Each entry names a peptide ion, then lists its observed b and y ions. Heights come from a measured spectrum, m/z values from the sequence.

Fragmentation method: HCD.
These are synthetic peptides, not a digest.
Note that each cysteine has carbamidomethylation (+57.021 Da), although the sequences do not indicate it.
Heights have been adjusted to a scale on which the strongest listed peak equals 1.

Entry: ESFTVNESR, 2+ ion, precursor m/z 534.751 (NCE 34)
picco 217.082 int. 0.20 b2
picco 262.151 int. 0.03 y2
picco 353.180 int. 0.04 y6^2+
picco 364.150 int. 0.17 b3
picco 391.194 int. 0.02 y3
picco 426.714 int. 0.04 y7^2+
picco 505.237 int. 0.11 y4
picco 604.305 int. 0.05 y5
picco 705.353 int. 1.00 y6
picco 852.421 int. 0.41 y7
picco 939.453 int. 0.09 y8

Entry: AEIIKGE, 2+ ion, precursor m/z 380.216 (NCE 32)
picco 148.060 int. 0.03 y1
picco 201.087 int. 0.38 b2
picco 205.082 int. 0.03 y2
picco 280.176 int. 0.02 y5^2+
picco 314.171 int. 0.03 b3
picco 333.177 int. 1.00 y3
picco 446.261 int. 0.36 y4
picco 559.345 int. 0.15 y5
picco 688.388 int. 0.02 y6

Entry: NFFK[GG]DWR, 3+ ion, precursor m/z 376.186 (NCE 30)
picco 175.119 int. 0.19 y1
picco 238.616 int. 0.02 y3^2+
picco 262.119 int. 0.05 b2
picco 359.685 int. 0.05 y4^2+
picco 361.198 int. 1.00 y2
picco 409.187 int. 0.02 b3
picco 433.219 int. 0.05 y5^2+
picco 476.225 int. 0.44 y3
picco 506.754 int. 0.01 y6^2+
picco 718.363 int. 0.12 y4
picco 865.432 int. 0.02 y5